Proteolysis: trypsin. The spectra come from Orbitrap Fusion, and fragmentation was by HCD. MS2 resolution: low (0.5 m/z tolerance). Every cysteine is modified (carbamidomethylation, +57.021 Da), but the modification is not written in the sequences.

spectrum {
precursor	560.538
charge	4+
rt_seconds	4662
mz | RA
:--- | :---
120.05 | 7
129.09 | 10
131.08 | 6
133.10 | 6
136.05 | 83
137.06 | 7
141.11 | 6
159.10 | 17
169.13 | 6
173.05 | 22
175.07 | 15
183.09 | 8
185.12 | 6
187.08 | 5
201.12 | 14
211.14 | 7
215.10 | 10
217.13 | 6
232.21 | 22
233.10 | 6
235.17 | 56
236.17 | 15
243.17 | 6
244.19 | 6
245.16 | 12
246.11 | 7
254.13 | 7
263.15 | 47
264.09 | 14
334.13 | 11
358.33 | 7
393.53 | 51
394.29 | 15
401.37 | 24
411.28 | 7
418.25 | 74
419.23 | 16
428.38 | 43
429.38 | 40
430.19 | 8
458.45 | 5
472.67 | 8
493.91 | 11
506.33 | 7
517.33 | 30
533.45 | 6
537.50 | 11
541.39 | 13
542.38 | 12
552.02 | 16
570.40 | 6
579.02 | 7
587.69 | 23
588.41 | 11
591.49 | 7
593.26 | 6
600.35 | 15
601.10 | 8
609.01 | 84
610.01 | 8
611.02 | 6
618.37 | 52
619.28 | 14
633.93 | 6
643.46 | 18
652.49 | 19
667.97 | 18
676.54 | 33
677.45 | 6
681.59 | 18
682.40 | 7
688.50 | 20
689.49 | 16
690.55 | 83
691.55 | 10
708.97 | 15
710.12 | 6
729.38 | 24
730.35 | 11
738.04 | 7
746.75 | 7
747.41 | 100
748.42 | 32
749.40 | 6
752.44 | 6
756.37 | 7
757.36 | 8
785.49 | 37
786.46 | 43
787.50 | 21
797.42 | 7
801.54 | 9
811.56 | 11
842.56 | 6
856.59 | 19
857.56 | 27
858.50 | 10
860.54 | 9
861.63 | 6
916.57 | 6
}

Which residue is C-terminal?
Arginine, i.e. R.

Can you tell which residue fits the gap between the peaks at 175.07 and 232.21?
The residue mass of glycine (G) is 57.02, which matches the gap of 57.14.

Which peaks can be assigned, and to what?
175.07 → y1 +R
232.21 → y2 +G
418.25 → y3 +W
517.33 → y4 +V
618.37 → y5 +T
747.41 → y6 +E
860.54 → y7 +I
633.93 → y10^2+ +ENY
129.09 → b2^2+ +KK
570.40 → b5 +LSL
801.54 → b7 +AC
401.37 → b7^2+
916.57 → b8 +D
552.02 → b10^2+ +GE
609.01 → b11^2+ +N
690.55 → b12^2+ +Y
811.56 → b14^2+ +IE
215.10 → y2-17
729.38 → y6-18
842.56 → y7-18
681.59 → b12-18^2+
136.05 → imm. Y
159.10 → imm. W
419.23 → y3 iso1
619.28 → y5 iso1
748.42 → y6 iso1
861.63 → y7 iso1

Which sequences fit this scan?
KKLSLACDGENYIETVWGR (99%)